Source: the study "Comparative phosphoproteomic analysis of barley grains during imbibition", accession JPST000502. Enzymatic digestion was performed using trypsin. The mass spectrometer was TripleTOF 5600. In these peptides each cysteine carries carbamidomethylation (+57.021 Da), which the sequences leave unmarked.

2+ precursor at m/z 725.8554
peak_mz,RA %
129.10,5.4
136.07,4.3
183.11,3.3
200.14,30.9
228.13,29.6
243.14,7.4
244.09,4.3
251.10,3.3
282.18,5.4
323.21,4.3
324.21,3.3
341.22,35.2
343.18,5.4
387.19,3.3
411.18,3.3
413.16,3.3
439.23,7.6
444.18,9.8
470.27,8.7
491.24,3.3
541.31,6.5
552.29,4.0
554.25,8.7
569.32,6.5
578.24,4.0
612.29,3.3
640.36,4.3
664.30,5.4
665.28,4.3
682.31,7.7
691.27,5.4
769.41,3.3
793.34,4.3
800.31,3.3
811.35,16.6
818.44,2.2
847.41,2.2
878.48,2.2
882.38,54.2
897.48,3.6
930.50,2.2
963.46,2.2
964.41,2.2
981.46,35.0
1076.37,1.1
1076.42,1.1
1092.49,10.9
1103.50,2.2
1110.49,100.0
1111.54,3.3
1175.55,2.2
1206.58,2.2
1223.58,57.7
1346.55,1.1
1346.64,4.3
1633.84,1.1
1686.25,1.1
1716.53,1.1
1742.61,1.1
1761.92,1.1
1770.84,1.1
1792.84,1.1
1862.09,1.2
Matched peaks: 554.25 [y4] | 682.31 [y5] | 811.35 [y6] | 882.38 [y7] | 981.46 [y8] | 491.24 [y8^2] | 1110.49 [y9] | 1223.58 [y10] | 612.29 [y10^2] | 228.13 [b2] | 341.22 [b3] | 470.27 [b4] | 569.32 [b5] | 640.36 [b6] | 769.41 [b7] | 897.48 [b8] | 1175.55 [b10] | 129.10 [y1-H2O] | 664.30 [y5-H2O] | 665.28 [y5-NH3] | 793.34 [y6-H2O] | 964.41 [y8-NH3] | 1092.49 [y9-H2O] | 323.21 [b3-H2O] | 552.29 [b5-NH3] | 200.14 [a2] | 244.09 [int. QD] | 136.07 [immonium Y]
Peptide call: NLIEVAEQDYEK (prob. 0.99)
PTMs: none
Explained intensity: 81%
Backbone bonds with an ion: 8 of 11